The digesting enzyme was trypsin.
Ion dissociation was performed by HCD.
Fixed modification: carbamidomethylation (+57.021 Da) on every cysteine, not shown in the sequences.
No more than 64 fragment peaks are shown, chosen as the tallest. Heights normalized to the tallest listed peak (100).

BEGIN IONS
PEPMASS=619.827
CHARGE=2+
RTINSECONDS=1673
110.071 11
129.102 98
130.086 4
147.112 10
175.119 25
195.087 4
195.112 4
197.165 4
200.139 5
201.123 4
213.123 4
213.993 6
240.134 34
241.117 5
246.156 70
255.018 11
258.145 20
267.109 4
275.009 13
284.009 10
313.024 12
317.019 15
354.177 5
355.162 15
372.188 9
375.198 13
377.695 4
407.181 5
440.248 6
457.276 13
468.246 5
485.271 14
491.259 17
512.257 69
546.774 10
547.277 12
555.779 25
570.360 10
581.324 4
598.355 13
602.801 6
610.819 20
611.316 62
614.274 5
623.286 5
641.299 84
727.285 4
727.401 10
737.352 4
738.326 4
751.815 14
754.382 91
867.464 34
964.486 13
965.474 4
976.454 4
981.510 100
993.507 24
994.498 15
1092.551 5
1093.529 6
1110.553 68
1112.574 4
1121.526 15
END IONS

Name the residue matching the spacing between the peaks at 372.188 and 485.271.
A residue mass of 113.084, that of leucine or isoleucine (L/I), matches the observed gap of 113.083.

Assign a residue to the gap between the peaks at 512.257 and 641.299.
Spacing 129.042 -> glutamate (E), residue mass 129.043.

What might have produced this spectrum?
1. KENLLEHEAR	secure, 99%

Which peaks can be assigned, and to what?
175.119 y1, 246.156 y2, 375.198 y3, 512.257 y4, 641.299 y5, 754.382 y6, 377.695 y6^2+, 867.464 y7, 981.510 y8, 491.259 y8^2+, 1110.553 y9, 555.779 y9^2+, 258.145 b2, 372.188 b3, 485.271 b4, 598.355 b5, 727.401 b6, 993.507 b8, 623.286 y5-H2O, 737.352 y6-NH3, 964.486 y8-NH3, 1092.551 y9-H2O, 1093.529 y9-NH3, 546.774 y9-H2O^2+, 240.134 b2-H2O, 241.117 b2-NH3, 354.177 b3-H2O, 355.162 b3-NH3, 468.246 b4-NH3, 581.324 b5-NH3, 457.276 a4, 570.360 a5, 610.819 precursor-H2O^2+, 611.316 precursor-NH3^2+, 267.109 internal EH, 110.071 imm. H, 547.277 y9-H2O^2+ isotope

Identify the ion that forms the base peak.
The ion at m/z 981.510 is y8, corresponding to the last 8 residues (NLLEHEAR), charge 1+.

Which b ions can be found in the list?
b2, b3, b4, b5, b6 and b8.